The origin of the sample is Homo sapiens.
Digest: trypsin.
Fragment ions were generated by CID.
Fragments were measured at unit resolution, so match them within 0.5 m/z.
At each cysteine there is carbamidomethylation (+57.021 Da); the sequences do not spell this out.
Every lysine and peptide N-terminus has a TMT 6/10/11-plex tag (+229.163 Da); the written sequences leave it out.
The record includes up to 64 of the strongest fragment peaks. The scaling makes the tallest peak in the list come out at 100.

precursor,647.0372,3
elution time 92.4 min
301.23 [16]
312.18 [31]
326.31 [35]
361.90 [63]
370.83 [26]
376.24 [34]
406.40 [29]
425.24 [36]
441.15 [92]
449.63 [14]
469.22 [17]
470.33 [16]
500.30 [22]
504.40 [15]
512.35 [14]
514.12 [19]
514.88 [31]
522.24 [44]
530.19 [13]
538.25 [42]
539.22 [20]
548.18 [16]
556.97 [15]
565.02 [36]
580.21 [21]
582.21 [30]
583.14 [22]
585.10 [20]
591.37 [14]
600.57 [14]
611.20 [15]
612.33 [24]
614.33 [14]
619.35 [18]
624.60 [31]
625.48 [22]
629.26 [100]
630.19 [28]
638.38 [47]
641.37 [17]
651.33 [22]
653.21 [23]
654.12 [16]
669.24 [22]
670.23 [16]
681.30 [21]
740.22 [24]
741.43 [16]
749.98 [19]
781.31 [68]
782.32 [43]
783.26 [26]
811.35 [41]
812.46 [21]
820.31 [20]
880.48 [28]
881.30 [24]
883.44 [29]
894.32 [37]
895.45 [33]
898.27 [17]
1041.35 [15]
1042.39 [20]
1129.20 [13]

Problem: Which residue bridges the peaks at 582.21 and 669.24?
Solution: The gap amounts to 87.03; the matching residue is serine (S) at residue mass 87.03.

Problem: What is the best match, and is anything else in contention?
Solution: {"APAISAASFLQDLIHR": "99%"}

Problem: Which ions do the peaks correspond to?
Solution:
301.23 → b1
312.18 → y2
425.24 → y3
441.15 → a3
449.63 → b8^2
469.22 → b3
538.25 → y4
539.22 → y4 13C
565.02 → y9^2
582.21 → b4
600.57 → y10^2
651.33 → b5-H2O
653.21 → y5
669.24 → b5
740.22 → b6
781.31 → y6
782.32 → y6 13C
811.35 → b7
812.46 → b7 13C
820.31 → y15^2
894.32 → y7
898.27 → b8
1041.35 → y8